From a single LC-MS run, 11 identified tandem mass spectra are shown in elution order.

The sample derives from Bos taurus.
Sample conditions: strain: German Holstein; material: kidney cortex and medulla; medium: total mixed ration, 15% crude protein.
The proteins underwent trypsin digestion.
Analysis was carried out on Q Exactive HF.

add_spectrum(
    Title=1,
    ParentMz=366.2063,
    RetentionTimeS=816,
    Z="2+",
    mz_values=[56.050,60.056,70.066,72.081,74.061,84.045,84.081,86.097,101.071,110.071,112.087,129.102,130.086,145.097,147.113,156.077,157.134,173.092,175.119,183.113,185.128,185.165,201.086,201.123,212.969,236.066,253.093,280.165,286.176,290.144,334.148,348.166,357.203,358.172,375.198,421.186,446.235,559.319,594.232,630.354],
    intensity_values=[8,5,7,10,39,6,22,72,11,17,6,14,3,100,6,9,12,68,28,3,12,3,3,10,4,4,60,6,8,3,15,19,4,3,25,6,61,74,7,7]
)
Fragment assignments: y_1 +R at 175.119; y_3 +AE at 375.198; y_4 +A at 446.235; y_5 +L at 559.319; y_5^2 at 280.165; y_6 +A at 630.354; b_2 +TA at 173.092; b_3 +L at 286.176; y_3-NH3 at 358.172; a_1 at 74.061; a_2 at 145.097; precursor-H2O^2 at 357.203; AL-CO internal at 157.134; AL internal at 185.128; AE internal at 201.086; imm(E-H2O) at 84.045; imm(L/I) at 86.097; imm(R-NH3) at 112.087
Proposed peptide: TALAAER, 99%

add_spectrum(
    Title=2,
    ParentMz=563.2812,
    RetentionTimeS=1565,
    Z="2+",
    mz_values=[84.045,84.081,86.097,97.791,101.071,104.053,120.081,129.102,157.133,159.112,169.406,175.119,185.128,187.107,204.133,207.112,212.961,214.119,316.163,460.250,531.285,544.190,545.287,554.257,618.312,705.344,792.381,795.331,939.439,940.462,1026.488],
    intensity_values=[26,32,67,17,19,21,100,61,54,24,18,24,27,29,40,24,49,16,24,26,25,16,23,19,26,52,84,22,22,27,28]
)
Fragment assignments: y_1 +R at 175.119; y_4 +TSP at 460.250; y_5 +A at 531.285; y_6 +S at 618.312; y_7 +S at 705.344; y_8 +S at 792.381; y_9 +F at 939.439; y_10 +S at 1026.488; b_2 +VS at 187.107; b_3-H2O at 316.163; a_2 at 159.112; imm(F) at 120.081
Proposed peptide: VSFSSSATSPR, 99%

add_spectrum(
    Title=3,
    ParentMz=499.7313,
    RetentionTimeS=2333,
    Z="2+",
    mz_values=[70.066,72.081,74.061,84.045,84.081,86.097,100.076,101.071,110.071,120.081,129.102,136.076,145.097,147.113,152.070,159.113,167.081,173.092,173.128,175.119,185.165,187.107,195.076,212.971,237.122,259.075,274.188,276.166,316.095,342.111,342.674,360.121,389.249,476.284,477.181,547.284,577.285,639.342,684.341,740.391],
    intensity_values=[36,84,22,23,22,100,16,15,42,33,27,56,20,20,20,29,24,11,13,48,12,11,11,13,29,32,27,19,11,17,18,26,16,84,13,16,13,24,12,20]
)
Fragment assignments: y_1 +R at 175.119; y_2 +T at 276.166; y_3 +L at 389.249; y_4 +S at 476.284; y_5 +Y at 639.342; y_6 +T at 740.391; b_2 +[-17.0265]-QM[+15.9949] at 259.075; b_3 +T at 360.121; b_2-CH4SO at 195.076; b_3-H2O at 342.111; a_1 at 84.045; imm(T) at 74.061; imm(L/I) at 86.097; imm(Q) at 101.071; imm(Y) at 136.076
Proposed peptide: [-17.0265]-QM[+15.9949]TYSLTR, 90%

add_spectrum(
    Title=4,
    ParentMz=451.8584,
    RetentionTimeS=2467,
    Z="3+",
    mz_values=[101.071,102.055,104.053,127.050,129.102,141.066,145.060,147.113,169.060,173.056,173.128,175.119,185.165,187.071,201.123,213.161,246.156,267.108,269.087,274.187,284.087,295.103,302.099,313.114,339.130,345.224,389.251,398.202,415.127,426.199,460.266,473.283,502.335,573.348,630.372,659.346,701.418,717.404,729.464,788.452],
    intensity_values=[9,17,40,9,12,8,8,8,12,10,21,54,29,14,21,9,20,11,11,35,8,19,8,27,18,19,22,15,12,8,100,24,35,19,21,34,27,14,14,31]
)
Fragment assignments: y_1 +R at 175.119; y_2 +A at 246.156; y_3 +V at 345.224; y_4 +Q at 473.283; y_6 +GE at 659.346; b_2 +EG at 187.071; b_3 +D at 302.099; b_2-H2O at 169.060; b_3-H2O at 284.087; b_4-H2O at 415.127; a_1 at 102.055; imm(Q) at 101.071; imm(M) at 104.053
Proposed peptide: EGDMMMGEQVAR, 99%

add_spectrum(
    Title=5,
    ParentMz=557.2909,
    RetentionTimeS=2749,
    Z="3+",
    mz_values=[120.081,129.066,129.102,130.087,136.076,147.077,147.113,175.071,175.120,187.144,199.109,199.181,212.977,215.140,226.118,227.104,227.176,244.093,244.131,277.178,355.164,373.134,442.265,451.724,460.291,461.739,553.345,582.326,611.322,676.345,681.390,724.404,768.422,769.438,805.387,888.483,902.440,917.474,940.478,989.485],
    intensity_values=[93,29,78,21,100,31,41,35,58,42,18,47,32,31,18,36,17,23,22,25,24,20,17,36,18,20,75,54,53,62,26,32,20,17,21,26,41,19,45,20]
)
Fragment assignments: y_1 +R at 175.120; y_5 at 676.345; y_6 +E at 805.387; y_7 +P at 902.440; y_7^2 at 451.724; y_8 +S at 989.485; b_5 at 582.326; b_6 +V at 681.390; b_7 +S at 768.422; PEQ internal at 355.164
Proposed peptide: KPEQVVSPEEMLQR, 90%

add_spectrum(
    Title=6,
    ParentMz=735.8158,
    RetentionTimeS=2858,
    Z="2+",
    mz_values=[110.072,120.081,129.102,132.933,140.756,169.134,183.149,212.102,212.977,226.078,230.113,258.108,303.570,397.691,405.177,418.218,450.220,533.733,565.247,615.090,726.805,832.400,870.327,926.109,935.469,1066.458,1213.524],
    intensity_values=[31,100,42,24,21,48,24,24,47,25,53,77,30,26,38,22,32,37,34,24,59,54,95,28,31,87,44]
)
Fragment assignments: y_4 at 450.220; y_5 +D at 565.247; y_7 +C[+71.0371]M at 870.327; y_9 +PV at 1066.458; y_9^2 at 533.733; y_10 +F at 1213.524; b_2 +QE at 258.108; b_3 +F at 405.177; y_1-H2O at 129.102; a_2 at 230.113; precursor-H2O^2 at 726.805; imm(F) at 120.081
Proposed peptide: QEFPVC[+71.0371]MDSESK, 90%

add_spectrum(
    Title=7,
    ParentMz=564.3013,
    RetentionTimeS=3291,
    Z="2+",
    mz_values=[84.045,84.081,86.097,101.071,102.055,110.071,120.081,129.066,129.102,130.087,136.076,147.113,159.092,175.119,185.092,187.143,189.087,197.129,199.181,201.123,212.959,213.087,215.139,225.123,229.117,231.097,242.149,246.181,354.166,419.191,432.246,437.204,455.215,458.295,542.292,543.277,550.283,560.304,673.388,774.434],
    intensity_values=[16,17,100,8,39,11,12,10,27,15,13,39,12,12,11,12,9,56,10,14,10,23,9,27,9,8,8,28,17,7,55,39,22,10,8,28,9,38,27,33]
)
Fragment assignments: y_1 +K at 147.113; y_2 +V at 246.181; y_4 +GE at 432.246; y_5 +Q at 560.304; y_6 +L at 673.388; y_7 +T at 774.434; b_2 +[-17.0265]-QI at 225.123; b_3 +E at 354.166; b_4 +T at 455.215; y_1-H2O at 129.102; y_1-NH3 at 130.087; y_5-H2O at 542.292; y_5-NH3 at 543.277; b_4-H2O at 437.204; b_5-H2O at 550.283; a_1 at 84.045; a_2 at 197.129; TL-CO internal at 187.143; EV-CO internal at 201.123; ET-H2O internal at 213.087; TL internal at 215.139; EV internal at 229.117; ET internal at 231.097; LQ internal at 242.149; imm(K-NH3) at 84.081; imm(L/I) at 86.097; imm(Q) at 101.071; imm(E) at 102.055
Proposed peptide: [-17.0265]-QIETLQGEVK, 99%

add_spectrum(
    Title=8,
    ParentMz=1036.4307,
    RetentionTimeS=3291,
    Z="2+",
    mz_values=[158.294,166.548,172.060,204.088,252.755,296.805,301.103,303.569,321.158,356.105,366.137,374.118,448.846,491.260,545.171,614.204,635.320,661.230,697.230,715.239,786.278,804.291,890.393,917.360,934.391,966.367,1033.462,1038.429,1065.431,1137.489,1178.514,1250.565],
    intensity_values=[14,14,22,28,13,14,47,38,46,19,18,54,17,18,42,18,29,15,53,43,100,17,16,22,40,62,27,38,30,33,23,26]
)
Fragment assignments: y_2 +C[+71.0371]K at 321.158; y_4 +GL at 491.260; y_6 +GS at 635.320; y_9 +C[+71.0371]DN at 1038.429; y_10 +V at 1137.489; y_11 +L at 1250.565; b_8-H2O at 917.360; EED-H2O internal at 356.105; EED internal at 374.118
Proposed peptide: [+42.0106]-M[+15.9949]EEDSTALVC[+71.0371]DNGSGLC[+71.0371]K, 90%

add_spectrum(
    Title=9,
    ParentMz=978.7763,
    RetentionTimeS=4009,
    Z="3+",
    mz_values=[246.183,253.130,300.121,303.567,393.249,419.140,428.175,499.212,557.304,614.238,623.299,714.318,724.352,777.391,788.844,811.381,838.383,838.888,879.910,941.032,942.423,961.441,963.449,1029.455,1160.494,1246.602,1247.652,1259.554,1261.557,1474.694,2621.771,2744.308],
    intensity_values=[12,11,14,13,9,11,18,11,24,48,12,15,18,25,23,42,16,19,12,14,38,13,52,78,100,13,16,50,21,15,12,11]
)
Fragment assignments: y_2 +VK at 246.183; y_3 +F at 393.249; y_5 +DD at 623.299; y_6 +T at 724.352; y_7 +S at 811.381; y_8 +M at 942.423; y_9 +S at 1029.455; y_10 +M at 1160.494; y_11 +V at 1259.554; b_6 at 557.304; b_8 +GY at 777.391; b_10 +GE at 963.449; b_16^2 at 788.844; b_17^2 +V at 838.383; PSD internal at 300.121; STDD internal at 419.140; PSDQ internal at 428.175; PSDQA internal at 499.212; PSDQAD internal at 614.238; b_17^2 M+1 at 838.888
Proposed peptide: SKGGNIGYGEPSDQADVVMSMSTDDFVK, 90%

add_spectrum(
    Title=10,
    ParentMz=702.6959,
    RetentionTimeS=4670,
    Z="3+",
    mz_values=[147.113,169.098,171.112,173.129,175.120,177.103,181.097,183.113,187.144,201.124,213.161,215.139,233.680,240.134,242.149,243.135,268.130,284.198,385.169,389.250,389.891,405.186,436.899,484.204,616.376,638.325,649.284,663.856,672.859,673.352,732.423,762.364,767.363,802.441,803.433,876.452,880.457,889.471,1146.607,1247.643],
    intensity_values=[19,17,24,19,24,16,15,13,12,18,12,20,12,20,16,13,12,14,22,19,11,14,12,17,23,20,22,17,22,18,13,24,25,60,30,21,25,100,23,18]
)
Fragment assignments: y_1 +R at 175.120; y_3 +IT at 389.250; y_5 +NL at 616.376; y_7 +GE at 802.441; y_8 +S at 889.471; y_11 +SGL at 1146.607; y_13^2 +PT at 672.859; b_6 at 649.284; b_7 +I at 762.364; y_13-H2O^2 at 663.856; b_5-H2O at 484.204; VA internal at 171.112; LS-CO internal at 173.129; LS-H2O internal at 183.113; IT-CO internal at 187.144; LS internal at 201.124; IT internal at 215.139
Proposed peptide: ESDVAFIPTSGLSGENLITR, 90%

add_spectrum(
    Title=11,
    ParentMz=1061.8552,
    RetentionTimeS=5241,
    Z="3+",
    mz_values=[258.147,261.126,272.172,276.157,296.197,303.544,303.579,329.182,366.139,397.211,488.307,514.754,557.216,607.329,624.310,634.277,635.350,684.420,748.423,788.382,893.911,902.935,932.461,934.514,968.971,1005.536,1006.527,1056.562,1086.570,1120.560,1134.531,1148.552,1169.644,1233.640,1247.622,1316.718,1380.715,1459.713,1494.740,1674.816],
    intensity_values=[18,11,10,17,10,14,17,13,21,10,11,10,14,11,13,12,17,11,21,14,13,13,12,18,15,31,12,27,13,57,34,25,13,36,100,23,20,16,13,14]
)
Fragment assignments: y_2 +EK at 276.157; y_4 +LV at 488.307; y_5 +M[+15.9949] at 635.350; y_6 +L at 748.423; y_7 +W at 934.514; y_8 +A at 1005.536; y_9 +D at 1120.560; y_10 +L at 1233.640; y_11 +F at 1380.715; y_17^2 at 968.971; b_3 +VPV at 296.197; b_11 at 1134.531; b_12 +L at 1247.622; b_12^2 at 624.310; b_14 +PD at 1459.713; b_17 +GTG at 1674.816; y_2-H2O at 258.147; y_9-CH4SO at 1056.562; y_11-CH4SO at 1316.718; LM[+15.9949] internal at 261.126; PDGTGE internal at 557.216
Proposed peptide: VPVAEGLEHSDLPDGTGEFLDAWLM[+15.9949]LVEK, 99%